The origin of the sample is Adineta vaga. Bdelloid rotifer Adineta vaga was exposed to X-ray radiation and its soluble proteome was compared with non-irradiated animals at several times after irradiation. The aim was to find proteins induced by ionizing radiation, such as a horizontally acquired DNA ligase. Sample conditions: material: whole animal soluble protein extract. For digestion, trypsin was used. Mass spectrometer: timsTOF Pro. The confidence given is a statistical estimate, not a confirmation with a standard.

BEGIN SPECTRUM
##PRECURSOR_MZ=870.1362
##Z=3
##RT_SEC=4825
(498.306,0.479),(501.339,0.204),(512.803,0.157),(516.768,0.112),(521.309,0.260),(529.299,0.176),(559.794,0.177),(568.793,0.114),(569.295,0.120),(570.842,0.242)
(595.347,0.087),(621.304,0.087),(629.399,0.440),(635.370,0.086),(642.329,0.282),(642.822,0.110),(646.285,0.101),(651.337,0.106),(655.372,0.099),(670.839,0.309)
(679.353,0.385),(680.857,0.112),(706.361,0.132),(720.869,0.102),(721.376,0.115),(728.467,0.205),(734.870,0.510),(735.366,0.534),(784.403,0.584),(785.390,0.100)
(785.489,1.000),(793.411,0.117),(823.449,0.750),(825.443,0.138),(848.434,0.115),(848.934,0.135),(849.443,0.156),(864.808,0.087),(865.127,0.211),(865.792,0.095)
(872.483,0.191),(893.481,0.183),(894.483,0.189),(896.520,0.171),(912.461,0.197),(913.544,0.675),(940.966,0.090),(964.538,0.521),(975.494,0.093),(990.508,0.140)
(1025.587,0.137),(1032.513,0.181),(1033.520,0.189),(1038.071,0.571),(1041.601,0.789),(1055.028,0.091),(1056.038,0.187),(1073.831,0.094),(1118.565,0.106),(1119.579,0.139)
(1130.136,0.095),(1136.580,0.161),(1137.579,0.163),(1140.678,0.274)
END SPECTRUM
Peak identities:
498.306,b4
521.309,y9++
559.794,b10-H2O++
568.793,b10++
569.295,b10++ isotope
570.842,y10++
642.329,b11++
646.285,int(PSEFGQ)
670.839,b12++
728.467,y6
734.870,b13++
735.366,b13++ isotope
784.403,b14++
785.489,y7
823.449,b7
848.434,b15++
848.934,b15++ isotope
849.443,b15++ 2nd isotope
893.481,y16++
896.520,y8-NH3
912.461,b16++
913.544,y8
940.966,b17++
990.508,b9-NH3
1041.601,y9
1118.565,b10-H2O
1136.580,b10
1137.579,b10 isotope
1140.678,y10
Shortlist: {"VELRPPMPSEFGQVQQGLQQIVK": 0.99}
PTMs: none | Formula: C116H190N32O34S | Theoretical neutral mass: 2607.3843 Da | Explained intensity: 60% | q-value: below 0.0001 | Precursor neutral mass: 2607.387 Da | Residues the ladder does not order: V1-R4, P5-M7, P8-E10, L18-K23